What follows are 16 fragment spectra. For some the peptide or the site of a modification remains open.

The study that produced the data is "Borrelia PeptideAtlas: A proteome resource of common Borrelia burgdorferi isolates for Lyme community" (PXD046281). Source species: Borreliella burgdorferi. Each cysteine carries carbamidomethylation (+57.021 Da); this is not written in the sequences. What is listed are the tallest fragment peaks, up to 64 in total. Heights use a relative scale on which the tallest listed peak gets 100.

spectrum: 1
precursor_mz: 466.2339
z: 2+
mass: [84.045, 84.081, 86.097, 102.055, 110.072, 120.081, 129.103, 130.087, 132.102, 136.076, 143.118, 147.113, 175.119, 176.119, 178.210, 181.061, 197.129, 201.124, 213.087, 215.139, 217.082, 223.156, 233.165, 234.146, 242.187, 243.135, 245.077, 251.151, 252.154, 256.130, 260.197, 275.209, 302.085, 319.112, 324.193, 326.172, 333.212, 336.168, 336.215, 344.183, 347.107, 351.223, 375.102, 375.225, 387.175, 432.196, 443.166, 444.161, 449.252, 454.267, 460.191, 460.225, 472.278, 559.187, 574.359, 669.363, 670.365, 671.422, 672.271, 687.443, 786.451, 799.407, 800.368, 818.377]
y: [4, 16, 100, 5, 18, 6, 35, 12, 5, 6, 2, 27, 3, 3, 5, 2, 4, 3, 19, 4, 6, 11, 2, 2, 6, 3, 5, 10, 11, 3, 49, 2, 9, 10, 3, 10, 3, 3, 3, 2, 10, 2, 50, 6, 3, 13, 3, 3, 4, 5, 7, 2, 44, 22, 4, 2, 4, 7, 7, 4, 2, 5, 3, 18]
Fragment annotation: 147.113 (y1); 260.197 (y2); 375.225 (y3); 818.377 (y6); 672.271 (b5); 129.103 (y1-H2O); 130.087 (y1-NH3); 242.187 (y2-H2O); 800.368 (y6-H2O); 444.161 (internal LY(+79.97)S); 559.187 (internal LY(+79.97)SD); 84.081 (K-NH3 immonium); 86.097 (L/I immonium); 136.076 (Y immonium)
Best hit: LLY(+79.97)SDLK 95%
Mass error: +7.4 ppm
Neutral mass: 930.453 Da
Order not shown by the fragments: L2-S4

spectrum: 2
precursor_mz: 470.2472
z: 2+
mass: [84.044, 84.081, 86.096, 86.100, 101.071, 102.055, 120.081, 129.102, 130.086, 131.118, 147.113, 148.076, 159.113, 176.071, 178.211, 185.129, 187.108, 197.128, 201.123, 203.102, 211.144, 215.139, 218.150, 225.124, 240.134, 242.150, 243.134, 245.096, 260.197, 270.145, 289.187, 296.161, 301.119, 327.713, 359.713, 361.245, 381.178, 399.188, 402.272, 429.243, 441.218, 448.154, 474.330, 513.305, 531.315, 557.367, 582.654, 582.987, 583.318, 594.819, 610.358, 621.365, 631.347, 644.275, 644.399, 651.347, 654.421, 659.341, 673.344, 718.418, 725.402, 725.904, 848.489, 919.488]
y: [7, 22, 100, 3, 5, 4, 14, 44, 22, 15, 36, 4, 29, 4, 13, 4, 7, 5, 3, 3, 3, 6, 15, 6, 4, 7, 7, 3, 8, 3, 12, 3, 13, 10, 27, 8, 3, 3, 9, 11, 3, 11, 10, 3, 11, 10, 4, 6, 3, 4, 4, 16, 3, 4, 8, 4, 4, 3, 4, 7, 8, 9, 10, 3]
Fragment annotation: nothing assigned
Best hit: none found
Neutral mass: 938.480 Da

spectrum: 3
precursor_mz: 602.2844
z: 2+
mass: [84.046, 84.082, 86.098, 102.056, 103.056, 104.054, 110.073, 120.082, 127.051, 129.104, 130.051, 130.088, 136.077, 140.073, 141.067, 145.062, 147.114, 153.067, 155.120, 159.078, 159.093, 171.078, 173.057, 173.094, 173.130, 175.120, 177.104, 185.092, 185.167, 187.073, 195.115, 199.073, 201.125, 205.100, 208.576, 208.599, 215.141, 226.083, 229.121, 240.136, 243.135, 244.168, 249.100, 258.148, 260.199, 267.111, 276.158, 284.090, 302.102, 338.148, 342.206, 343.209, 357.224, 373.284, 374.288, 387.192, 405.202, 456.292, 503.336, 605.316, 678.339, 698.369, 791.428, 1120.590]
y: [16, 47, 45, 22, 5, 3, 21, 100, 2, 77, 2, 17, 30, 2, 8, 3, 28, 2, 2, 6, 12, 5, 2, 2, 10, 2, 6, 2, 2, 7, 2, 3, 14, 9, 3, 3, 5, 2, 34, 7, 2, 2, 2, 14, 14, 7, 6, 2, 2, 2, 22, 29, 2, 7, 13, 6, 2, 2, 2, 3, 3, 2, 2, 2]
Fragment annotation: 147.114 (y1); 260.199 (y2); 373.284 (y3); 258.148 (b2); 387.192 (b3); 129.104 (y1-H2O); 130.088 (y1-NH3); 240.136 (b2-H2O); 84.046 (E-H2O immonium); 84.082 (K-NH3 immonium); 86.098 (L/I immonium); 102.056 (E immonium); 120.082 (F immonium)
Best hit: KEEFES(+79.97)LLK isolated at M+1 99%
Neutral mass: 1202.554 Da (M+1 peak)
Order not shown by the fragments: K1-E2, F4-S6

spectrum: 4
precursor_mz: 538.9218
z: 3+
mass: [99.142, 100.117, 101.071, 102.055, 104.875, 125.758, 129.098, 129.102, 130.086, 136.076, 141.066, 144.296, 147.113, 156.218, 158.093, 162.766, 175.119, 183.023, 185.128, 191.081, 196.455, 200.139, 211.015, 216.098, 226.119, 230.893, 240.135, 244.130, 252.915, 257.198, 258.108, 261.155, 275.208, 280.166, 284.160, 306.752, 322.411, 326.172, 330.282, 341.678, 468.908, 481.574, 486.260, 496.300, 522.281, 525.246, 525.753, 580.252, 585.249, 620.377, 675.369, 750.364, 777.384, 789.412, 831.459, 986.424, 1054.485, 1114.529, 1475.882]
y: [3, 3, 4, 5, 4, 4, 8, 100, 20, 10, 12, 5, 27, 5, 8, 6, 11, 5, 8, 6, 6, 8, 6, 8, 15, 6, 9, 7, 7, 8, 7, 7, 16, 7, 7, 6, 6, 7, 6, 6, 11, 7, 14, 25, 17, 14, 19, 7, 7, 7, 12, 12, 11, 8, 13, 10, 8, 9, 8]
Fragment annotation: nothing assigned
Best hit: no peptide assigned
Neutral mass: 1613.744 Da

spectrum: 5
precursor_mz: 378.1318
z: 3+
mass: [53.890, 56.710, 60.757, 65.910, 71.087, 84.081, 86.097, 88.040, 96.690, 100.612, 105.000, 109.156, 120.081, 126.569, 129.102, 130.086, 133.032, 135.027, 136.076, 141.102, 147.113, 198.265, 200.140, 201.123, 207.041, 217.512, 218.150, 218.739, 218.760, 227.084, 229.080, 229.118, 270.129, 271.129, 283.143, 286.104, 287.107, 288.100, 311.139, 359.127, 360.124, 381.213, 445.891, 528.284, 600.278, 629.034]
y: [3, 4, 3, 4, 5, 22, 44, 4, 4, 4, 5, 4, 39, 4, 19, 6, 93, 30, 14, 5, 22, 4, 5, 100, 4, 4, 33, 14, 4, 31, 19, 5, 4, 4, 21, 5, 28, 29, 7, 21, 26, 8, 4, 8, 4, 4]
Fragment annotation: nothing assigned
Best hit: no peptide assigned
Neutral mass: 1131.374 Da

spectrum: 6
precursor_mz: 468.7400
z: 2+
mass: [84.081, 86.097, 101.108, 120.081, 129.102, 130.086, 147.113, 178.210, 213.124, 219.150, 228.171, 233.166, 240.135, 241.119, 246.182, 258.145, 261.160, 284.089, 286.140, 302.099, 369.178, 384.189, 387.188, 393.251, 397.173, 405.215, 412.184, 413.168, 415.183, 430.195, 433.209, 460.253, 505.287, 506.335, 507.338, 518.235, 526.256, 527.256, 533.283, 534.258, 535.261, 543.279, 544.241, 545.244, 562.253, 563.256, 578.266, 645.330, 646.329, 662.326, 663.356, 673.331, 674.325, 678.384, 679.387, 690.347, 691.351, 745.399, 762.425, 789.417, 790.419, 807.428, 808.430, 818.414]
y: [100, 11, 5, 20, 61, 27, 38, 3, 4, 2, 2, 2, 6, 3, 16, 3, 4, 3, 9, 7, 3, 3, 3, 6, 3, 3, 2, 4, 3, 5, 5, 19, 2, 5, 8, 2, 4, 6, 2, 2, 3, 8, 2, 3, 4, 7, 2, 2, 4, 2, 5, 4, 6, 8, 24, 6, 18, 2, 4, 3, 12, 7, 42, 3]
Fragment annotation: 147.113 (y1); 246.182 (y2); 393.251 (y3); 544.241 (b4); 129.102 (y1-H2O); 130.086 (y1-NH3); 228.171 (y2-H2O); 101.108 (a1); 84.081 (K-NH3 immonium); 120.081 (F immonium)
Best hit: KT(+79.97)HPFVK 98%
Mass error: +2.6 ppm
Neutral mass: 935.465 Da
Order not shown by the fragments: K1-P4

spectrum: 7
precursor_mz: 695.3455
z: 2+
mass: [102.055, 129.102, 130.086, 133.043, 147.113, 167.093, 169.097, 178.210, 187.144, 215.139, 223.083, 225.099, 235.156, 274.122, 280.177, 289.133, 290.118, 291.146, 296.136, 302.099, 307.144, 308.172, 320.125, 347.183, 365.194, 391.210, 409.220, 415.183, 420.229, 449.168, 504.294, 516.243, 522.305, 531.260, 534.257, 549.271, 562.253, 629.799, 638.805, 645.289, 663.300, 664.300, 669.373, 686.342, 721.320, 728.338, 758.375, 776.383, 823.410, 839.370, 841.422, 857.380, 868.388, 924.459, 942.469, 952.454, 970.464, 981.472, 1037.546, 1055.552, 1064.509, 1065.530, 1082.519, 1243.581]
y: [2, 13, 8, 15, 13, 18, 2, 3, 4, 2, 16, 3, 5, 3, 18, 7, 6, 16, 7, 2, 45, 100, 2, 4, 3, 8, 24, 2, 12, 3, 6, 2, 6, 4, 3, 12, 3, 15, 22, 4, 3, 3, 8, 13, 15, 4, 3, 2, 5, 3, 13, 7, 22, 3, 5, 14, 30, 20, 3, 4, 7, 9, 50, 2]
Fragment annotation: nothing assigned
Best hit: unknown
Neutral mass: 1388.676 Da

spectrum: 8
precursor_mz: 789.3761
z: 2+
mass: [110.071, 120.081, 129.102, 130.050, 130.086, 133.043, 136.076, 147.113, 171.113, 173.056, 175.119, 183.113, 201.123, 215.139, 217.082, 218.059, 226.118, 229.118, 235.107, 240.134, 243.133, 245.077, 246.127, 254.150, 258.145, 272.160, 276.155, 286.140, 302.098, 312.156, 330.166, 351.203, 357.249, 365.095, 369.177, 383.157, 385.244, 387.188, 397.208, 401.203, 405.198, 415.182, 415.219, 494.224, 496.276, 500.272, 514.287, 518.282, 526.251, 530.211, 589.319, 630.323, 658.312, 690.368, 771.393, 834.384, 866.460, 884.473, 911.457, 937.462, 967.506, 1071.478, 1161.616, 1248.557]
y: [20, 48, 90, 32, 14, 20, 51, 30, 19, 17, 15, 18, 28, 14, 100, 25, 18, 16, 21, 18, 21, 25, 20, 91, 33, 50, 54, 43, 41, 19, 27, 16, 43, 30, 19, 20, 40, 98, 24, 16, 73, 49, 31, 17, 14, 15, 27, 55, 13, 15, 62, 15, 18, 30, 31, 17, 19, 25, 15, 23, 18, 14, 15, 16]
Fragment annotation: nothing assigned
Best hit: unassigned
Neutral mass: 1576.738 Da

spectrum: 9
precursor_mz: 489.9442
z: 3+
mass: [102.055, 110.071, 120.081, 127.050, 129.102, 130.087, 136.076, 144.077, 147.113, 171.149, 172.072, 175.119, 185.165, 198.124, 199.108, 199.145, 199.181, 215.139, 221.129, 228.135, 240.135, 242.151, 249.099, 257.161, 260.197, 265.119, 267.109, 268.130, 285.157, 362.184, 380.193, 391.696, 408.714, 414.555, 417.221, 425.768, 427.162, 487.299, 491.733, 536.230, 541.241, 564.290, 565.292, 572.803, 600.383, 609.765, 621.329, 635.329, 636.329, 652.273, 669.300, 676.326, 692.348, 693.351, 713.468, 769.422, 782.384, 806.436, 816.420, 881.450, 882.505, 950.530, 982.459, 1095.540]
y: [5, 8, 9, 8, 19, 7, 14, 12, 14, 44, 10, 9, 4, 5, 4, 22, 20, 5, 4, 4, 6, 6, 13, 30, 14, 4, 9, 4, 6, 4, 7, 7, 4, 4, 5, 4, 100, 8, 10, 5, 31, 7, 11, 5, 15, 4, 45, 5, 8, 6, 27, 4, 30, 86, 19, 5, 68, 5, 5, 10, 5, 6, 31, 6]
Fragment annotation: nothing assigned
Best hit: no peptide assigned
Neutral mass: 1466.811 Da

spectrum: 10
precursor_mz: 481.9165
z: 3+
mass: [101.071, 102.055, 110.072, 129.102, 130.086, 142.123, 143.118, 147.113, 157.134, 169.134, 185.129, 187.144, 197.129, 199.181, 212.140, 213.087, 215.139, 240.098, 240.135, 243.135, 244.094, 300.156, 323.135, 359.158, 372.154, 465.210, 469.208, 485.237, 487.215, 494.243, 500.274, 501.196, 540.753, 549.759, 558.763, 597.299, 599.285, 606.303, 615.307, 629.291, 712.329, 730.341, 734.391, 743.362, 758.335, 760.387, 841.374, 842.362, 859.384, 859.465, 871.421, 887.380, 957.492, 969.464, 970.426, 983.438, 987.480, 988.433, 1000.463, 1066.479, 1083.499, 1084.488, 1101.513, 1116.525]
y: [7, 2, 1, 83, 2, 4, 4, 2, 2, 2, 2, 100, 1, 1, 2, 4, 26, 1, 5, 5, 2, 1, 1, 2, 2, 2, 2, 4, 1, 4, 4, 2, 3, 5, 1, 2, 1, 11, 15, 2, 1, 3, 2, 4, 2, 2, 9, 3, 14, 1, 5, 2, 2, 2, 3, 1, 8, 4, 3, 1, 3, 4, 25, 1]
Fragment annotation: 147.113 (y1); 859.384 (y7); 987.480 (y8); 494.243 (y8²⁺); 1116.525 (y9); 558.763 (y9²⁺); 615.307 (y10²⁺); 215.139 (b2); 129.102 (y1-H2O); 130.086 (y1-NH3); 841.374 (y7-H2O); 842.362 (y7-NH3); 969.464 (y8-H2O); 485.237 (y8-H2O²⁺); 549.759 (y9-H2O²⁺); 606.303 (y10-H2O²⁺); 197.129 (b2-H2O); 187.144 (a2); 243.135 (internal IE); 102.055 (E immonium)
Best hit: LTIEKS(+79.97)AFDVIK 99%
Mass error: -10.0 ppm
Neutral mass: 1442.728 Da
Order not shown by the fragments: L1-T2, S6-I11

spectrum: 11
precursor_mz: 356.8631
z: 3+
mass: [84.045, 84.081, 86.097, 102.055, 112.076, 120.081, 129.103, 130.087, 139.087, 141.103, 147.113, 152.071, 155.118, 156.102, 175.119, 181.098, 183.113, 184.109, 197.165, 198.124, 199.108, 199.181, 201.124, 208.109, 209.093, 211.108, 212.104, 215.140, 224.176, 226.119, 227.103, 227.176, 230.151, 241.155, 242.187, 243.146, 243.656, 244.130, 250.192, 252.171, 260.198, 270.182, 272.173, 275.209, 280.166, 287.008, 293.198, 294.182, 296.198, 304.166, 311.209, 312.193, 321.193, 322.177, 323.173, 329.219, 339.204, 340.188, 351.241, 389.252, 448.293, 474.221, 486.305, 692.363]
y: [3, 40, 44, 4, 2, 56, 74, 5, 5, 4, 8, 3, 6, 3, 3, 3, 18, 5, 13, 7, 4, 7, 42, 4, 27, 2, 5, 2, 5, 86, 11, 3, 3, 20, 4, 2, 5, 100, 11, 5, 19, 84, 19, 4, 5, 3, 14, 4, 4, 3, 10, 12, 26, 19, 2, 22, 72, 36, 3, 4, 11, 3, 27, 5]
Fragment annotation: nothing assigned
Best hit: no peptide assigned
Neutral mass: 1067.567 Da

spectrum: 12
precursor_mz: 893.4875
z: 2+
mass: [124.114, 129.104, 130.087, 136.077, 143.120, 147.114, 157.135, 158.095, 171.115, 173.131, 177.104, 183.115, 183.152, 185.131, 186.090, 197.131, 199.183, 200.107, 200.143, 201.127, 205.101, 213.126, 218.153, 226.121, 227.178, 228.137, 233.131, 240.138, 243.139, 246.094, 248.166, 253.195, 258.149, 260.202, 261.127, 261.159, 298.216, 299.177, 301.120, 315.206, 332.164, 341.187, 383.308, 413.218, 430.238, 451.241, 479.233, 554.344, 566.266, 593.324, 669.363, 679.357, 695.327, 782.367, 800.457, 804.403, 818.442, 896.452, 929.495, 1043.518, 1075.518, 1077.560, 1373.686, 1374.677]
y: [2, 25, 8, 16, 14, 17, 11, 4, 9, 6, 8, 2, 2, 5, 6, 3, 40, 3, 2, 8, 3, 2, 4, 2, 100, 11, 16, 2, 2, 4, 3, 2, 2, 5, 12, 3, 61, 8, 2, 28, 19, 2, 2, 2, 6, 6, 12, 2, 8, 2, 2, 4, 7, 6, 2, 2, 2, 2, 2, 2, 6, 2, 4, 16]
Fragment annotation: nothing assigned
Best hit: unknown
Neutral mass: 1784.960 Da

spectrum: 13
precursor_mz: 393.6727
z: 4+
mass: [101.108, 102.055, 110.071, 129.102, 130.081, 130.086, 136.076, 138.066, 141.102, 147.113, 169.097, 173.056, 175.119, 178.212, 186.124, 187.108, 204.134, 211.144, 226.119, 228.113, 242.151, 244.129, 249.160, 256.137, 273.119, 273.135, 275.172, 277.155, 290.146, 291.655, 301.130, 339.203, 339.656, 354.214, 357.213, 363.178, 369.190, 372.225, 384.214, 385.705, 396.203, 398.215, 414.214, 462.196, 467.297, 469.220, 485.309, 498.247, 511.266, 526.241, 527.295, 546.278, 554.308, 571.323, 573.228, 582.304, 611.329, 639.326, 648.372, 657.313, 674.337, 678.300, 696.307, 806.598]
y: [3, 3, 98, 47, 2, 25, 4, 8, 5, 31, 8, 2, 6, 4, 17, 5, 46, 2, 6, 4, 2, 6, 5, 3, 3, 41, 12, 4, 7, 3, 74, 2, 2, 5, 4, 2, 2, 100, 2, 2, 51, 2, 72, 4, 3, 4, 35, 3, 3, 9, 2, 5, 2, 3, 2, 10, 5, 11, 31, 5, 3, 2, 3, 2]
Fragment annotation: 147.113 (y1); 204.134 (y2); 244.129 (b2); 372.225 (b3); 485.309 (b4); 129.102 (y1-H2O); 130.086 (y1-NH3); 186.124 (y2-H2O); 187.108 (y2-NH3); 226.119 (b2-H2O); 354.214 (b3-H2O); 467.297 (b4-H2O); 498.247 (b8-H3PO4²⁺); 101.108 (a1); 357.213 (internal DKL)
Best hit: KDKLT(+79.97)FS(+79.97)ICDGK 99%
Mass error: +7.2 ppm
Neutral mass: 1570.662 Da
Order not shown by the fragments: K1-D2, T5-D10

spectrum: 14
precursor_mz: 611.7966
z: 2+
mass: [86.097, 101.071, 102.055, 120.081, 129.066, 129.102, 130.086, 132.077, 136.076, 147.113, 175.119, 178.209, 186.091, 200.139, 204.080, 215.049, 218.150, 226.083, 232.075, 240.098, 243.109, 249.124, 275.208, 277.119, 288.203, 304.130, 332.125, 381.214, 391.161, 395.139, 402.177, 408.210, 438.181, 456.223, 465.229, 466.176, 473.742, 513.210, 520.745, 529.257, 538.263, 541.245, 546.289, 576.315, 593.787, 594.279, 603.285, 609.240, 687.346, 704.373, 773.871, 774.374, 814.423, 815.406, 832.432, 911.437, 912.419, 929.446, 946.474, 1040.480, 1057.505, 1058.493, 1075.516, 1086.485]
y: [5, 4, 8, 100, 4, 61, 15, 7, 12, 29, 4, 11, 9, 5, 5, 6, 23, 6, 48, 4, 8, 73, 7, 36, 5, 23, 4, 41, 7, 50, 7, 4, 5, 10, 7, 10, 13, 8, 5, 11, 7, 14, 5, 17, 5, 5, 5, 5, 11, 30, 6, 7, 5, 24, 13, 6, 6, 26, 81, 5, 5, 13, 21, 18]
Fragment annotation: nothing assigned
Best hit: no confident match
Neutral mass: 1221.579 Da

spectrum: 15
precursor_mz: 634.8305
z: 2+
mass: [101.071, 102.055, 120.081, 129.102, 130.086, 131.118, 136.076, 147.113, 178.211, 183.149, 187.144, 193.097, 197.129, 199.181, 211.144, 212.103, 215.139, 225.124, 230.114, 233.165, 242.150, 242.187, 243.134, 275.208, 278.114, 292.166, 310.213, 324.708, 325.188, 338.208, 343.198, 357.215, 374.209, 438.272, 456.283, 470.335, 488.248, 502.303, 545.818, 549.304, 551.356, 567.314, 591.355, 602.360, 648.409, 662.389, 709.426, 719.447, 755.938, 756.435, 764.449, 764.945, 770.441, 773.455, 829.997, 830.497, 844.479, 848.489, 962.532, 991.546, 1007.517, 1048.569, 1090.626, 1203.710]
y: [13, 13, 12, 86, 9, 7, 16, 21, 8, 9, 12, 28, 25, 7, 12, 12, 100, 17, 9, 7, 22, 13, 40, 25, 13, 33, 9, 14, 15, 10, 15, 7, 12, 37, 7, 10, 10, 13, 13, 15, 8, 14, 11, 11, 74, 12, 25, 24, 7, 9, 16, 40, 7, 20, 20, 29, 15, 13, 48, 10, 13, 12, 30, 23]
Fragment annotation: 147.113 (y1); 275.208 (y2); 215.139 (b2); 343.198 (b3); 456.283 (b4); 129.102 (y1-H2O); 130.086 (y1-NH3); 197.129 (b2-H2O); 325.188 (b3-H2O); 438.272 (b4-H2O); 551.356 (b5-H2O); 187.144 (a2); 101.071 (Q immonium); 102.055 (E immonium)
Best hit: TIQIIENT(+79.97)KK isolated at M+1 60% or TIQIIEN(+0.98)T(+79.97)KK 25%
Neutral mass: 1267.646 Da (M+1 peak)

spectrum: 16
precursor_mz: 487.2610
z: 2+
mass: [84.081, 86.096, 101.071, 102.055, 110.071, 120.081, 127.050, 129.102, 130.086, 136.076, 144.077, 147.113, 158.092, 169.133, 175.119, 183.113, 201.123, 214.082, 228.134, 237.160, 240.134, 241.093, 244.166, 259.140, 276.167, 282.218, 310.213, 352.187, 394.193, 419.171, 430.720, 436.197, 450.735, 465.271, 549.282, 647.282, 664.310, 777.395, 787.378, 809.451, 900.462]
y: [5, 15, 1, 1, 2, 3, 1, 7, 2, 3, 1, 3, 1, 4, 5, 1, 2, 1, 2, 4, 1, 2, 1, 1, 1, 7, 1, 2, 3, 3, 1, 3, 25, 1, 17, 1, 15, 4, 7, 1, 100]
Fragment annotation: nothing assigned
Best hit: no peptide assigned
Neutral mass: 972.507 Da